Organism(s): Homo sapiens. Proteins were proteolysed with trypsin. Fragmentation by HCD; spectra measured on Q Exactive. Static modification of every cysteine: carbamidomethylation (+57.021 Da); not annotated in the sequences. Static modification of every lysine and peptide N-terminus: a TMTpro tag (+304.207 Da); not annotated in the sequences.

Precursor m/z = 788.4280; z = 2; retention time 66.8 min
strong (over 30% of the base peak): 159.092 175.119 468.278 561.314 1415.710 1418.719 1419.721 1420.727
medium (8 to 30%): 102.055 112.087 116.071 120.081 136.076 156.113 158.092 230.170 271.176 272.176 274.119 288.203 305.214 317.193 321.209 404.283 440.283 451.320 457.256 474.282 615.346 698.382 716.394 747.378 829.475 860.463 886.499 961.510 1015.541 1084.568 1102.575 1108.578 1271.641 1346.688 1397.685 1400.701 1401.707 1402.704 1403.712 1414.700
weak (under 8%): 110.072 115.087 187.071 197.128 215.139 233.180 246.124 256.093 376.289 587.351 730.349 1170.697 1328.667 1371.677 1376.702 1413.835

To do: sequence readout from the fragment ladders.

Precursor: m/z 788.4280; charge: 2+; neutral mass: 1574.841 Da.

With water plus a proton (19.018) as the starting point, the y ladder from the C-terminus reads:
y1 175.119: +156.101 = R
y2 288.203: +113.084 = L/I
y3 474.282: +186.079 = W
y4 561.314: +87.032 = S
y(n) 747.378: +186.064 = a gap that may be W, or A + D, or E + G (this step gives no order)
y(n) 860.463: +113.085 = L/I
y(n) 961.510: +101.047 = T
y(n) 1108.578: +147.068 = F
Spacing between the final y ion and MH+: 467.27 = Y with the terminal +304.21

b ions read from the N-terminal end; the starting point is a proton (1.007):
b1 468.278: +467.271 = Y with the terminal +304.21
b2 615.346: +147.068 = F
b3 716.394: +101.048 = T
b4 829.475: +113.081 = L/I
b5 886.499: +57.024 = G
b6 1015.541: +129.042 = E
b7 1102.575: +87.034 = S
Subtracting water and the last b ion from MH+: 455.26 = an open gap

The peptide comes out as YFTLGESWLR, calculated mass 1574.842 Da. Note that the steps do not separate L from I.

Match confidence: 0.99
Assigned peaks: 102.06 -> immonium E, 112.09 -> immonium R-NH3, 120.08 -> immonium F, 136.08 -> immonium Y, 158.09 -> y1-NH3, 159.09 -> immonium W, 175.12 -> y1, 187.07 -> internal-GE, 197.13 -> internal-TL-H2O, 215.14 -> internal-TL, 246.12 -> internal-SW-CO, 271.18 -> y2-NH3, 274.12 -> internal-SW, 288.20 -> y2, 305.21 -> whole tag, 440.28 -> a1, 457.26 -> y3-NH3, 468.28 -> b1, 474.28 -> y3, 561.31 -> y4, 587.35 -> a2, 615.35 -> b2, 698.38 -> b3-H2O, 716.39 -> b3, 730.35 -> y6-NH3, 747.38 -> y6, 829.48 -> b4, 860.46 -> y7, 886.50 -> b5, 961.51 -> y8, 1015.54 -> b6, 1084.57 -> b7-H2O, 1102.58 -> b7, 1108.58 -> y9